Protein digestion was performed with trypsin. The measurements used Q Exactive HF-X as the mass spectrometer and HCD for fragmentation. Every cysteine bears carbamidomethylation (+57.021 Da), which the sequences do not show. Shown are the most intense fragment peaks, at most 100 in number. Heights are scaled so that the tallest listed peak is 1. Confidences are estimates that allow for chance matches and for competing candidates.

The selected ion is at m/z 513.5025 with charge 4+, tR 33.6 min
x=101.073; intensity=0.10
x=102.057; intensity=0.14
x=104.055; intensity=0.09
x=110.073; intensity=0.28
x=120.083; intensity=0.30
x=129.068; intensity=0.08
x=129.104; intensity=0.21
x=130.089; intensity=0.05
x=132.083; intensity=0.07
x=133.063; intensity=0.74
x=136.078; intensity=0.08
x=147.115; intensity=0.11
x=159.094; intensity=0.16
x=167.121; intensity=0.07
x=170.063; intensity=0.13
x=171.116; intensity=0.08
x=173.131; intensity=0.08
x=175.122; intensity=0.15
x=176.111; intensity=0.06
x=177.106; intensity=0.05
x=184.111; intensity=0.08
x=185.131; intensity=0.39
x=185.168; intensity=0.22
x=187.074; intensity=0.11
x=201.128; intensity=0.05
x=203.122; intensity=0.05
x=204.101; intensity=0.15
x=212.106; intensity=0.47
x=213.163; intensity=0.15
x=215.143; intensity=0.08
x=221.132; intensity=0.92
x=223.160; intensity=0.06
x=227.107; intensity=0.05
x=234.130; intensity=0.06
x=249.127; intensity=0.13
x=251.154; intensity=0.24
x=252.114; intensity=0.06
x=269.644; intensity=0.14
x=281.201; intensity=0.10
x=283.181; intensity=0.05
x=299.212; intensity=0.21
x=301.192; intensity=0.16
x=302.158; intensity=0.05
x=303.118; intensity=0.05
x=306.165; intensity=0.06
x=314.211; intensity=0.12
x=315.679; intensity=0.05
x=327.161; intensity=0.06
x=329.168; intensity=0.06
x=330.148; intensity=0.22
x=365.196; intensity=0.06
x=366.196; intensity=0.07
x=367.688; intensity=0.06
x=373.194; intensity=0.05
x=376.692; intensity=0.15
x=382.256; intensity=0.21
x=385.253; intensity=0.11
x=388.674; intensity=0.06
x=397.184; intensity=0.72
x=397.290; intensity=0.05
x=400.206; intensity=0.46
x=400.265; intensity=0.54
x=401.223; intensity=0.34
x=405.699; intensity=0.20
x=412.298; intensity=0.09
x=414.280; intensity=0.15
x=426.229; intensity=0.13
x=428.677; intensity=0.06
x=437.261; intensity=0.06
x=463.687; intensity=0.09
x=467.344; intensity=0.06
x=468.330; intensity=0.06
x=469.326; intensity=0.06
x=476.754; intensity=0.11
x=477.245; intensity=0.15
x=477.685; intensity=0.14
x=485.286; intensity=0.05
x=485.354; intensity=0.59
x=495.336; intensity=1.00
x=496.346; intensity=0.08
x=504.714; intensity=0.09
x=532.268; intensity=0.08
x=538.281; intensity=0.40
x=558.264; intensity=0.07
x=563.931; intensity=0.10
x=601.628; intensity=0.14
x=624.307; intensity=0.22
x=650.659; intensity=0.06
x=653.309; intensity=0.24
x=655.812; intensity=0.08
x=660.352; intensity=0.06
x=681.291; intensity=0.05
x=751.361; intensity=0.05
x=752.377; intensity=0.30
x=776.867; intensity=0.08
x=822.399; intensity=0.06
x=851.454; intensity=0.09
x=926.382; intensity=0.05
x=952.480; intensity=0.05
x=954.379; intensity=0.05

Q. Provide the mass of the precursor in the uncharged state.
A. With 1.00728 as the proton mass, (m/z − 1.00728) × 4 = 2049.981 Da.

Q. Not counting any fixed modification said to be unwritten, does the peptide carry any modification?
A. None.

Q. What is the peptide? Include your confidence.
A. TFLHNQGGDETVVDHPER [99%]

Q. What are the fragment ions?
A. 101.073 immonium Q; 102.057 immonium E; 110.073 immonium H; 120.083 immonium F; 175.122 y1; 221.132 a2; 249.127 b2; 269.644 y4++; 327.161 y5++; 365.196 internal-LHN; 367.688 y6-H2O++; 376.692 y6++; 401.223 y3; 426.229 y7++; 476.754 y8++; 532.268 y9-H2O++; 538.281 y4; 563.931 y15+++; 601.628 y16+++; 653.309 y5; 655.812 y12++; 752.377 y6; 776.867 y14++; 851.454 y7

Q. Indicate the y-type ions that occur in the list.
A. y1, y3, y4, y5, y6, y7, y8, y12, y14, y15 and y16.

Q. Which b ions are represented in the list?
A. b2.